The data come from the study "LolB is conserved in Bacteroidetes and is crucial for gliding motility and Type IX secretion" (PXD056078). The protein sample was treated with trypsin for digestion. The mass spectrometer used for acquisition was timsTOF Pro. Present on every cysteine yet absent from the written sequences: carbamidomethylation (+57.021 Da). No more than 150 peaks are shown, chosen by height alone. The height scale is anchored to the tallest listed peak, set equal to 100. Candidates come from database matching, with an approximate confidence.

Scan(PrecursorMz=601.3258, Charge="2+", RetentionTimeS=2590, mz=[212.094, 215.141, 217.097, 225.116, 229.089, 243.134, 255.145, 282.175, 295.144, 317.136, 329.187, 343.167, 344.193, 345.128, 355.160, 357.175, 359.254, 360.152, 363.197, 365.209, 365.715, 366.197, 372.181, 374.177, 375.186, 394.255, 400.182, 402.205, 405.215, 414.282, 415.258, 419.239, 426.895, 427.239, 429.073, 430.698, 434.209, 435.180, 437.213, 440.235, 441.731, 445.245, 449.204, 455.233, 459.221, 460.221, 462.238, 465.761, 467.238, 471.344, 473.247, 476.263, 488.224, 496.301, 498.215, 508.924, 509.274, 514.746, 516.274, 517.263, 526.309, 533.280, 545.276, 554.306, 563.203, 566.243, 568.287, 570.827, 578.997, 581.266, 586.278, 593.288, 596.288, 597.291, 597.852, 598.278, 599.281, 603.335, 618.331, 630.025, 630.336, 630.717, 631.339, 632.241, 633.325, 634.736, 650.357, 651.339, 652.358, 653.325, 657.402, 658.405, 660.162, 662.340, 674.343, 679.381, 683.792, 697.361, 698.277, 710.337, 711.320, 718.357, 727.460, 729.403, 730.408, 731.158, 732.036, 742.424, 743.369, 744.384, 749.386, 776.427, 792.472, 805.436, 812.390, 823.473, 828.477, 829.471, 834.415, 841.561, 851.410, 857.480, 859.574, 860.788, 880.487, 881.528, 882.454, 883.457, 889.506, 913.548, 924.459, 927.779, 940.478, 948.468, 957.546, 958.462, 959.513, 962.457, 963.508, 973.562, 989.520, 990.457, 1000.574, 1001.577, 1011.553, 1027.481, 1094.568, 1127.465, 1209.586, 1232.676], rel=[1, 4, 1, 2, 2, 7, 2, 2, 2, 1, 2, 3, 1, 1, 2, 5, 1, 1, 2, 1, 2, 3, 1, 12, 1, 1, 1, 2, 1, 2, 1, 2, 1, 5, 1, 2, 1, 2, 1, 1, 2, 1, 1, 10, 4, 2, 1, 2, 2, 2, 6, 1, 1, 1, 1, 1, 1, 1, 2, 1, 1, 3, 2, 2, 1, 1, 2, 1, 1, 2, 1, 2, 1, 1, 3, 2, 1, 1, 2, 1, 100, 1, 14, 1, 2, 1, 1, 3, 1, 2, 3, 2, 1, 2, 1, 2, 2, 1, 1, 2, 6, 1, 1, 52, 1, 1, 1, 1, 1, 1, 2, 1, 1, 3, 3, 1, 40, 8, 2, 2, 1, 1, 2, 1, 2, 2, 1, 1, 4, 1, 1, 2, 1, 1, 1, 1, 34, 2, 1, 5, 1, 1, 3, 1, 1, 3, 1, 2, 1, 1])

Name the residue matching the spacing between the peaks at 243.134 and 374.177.
The residue matching the gap of 131.043 is methionine (M), residue mass 131.040.

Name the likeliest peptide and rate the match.
1. ELMVVPNFPR, probability 99%

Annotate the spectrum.
- 215.14: a2
- 243.13: b2
- 255.15: y2-17
- 365.21: y6^2+
- 374.18: b3
- 419.24: y3
- 427.24: internal MVVP
- 445.25: a4
- 455.23: b4-18
- 473.25: b4
- 533.28: y4
- 554.31: b5-18
- 630.34: y5
- 631.34: y5 M+1
- 729.40: y6
- 730.41: y6 M+1
- 828.48: y7
- 959.51: y8

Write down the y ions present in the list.
y3, y4, y5, y6, y7 and y8.

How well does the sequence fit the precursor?
The error is +3.8 ppm, given a calculated m/z of 601.3235.

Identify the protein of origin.
Alpha-2-macroglobulin family protein (SAMN05444388_103406, A0A1M5LCA2), residues 1367 to 1376.

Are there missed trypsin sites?
It has none.